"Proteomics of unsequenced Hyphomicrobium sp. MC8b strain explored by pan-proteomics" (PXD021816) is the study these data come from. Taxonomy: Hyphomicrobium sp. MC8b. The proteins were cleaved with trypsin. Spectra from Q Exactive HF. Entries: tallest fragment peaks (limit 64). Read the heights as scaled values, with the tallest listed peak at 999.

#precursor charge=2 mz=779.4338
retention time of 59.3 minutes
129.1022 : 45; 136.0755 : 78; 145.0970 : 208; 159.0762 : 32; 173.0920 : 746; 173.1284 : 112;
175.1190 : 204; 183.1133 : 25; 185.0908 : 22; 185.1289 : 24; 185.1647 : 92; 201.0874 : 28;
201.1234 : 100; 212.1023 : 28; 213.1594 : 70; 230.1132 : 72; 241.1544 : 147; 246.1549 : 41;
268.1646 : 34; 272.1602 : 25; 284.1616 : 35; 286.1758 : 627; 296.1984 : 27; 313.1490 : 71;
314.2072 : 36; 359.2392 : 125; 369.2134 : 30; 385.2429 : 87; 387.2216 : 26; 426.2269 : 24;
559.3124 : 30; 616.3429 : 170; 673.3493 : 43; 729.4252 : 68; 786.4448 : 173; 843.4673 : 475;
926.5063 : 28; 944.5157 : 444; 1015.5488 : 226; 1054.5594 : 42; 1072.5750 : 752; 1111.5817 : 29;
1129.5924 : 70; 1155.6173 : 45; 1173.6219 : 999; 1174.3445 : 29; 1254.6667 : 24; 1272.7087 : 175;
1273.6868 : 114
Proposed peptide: TALVTGATGGLGAEIAR
Reliability: 0.50
Next best: TALVTGATGGIGAEIAR (0.50)
The sequence fits with Ile and with Leu.
Peaks accounted for under the best match:
129.1022 : 45 (none); 136.0755 : 78 (none); 145.0970 : 208 (a2); 159.0762 : 32 (internal TG); 173.0920 : 746 (b2); 173.1284 : 112 (internal VT-CO);
175.1190 : 204 (y1); 183.1133 : 25 (internal VT-H2O); 185.0908 : 22 (none); 185.1289 : 24 (internal AL); 185.1647 : 92 (internal LV-CO); 201.0874 : 28 (internal AE);
201.1234 : 100 (internal VT); 212.1023 : 28 (internal TGA-H2O); 213.1594 : 70 (internal LV); 230.1132 : 72 (internal TGA); 241.1544 : 147 (none); 246.1549 : 41 (y2);
268.1646 : 34 (b3-H2O); 272.1602 : 25 (none); 284.1616 : 35 (none); 286.1758 : 627 (b3); 296.1984 : 27 (internal LVT-H2O); 313.1490 : 71 (none);
314.2072 : 36 (internal LVT); 359.2392 : 125 (y3); 369.2134 : 30 (none); 385.2429 : 87 (b4); 387.2216 : 26 (none); 426.2269 : 24 (none);
559.3124 : 30 (none); 616.3429 : 170 (y6); 673.3493 : 43 (none); 729.4252 : 68 (y7); 786.4448 : 173 (y8); 843.4673 : 475 (y9);
926.5063 : 28 (y10-H2O); 944.5157 : 444 (y10); 1015.5488 : 226 (y11); 1054.5594 : 42 (y12-H2O); 1072.5750 : 752 (y12); 1111.5817 : 29 (none);
1129.5924 : 70 (none); 1155.6173 : 45 (y13-H2O); 1173.6219 : 999 (y13); 1174.3445 : 29 (none); 1254.6667 : 24 (y14-H2O); 1272.7087 : 175 (none);
1273.6868 : 114 (none)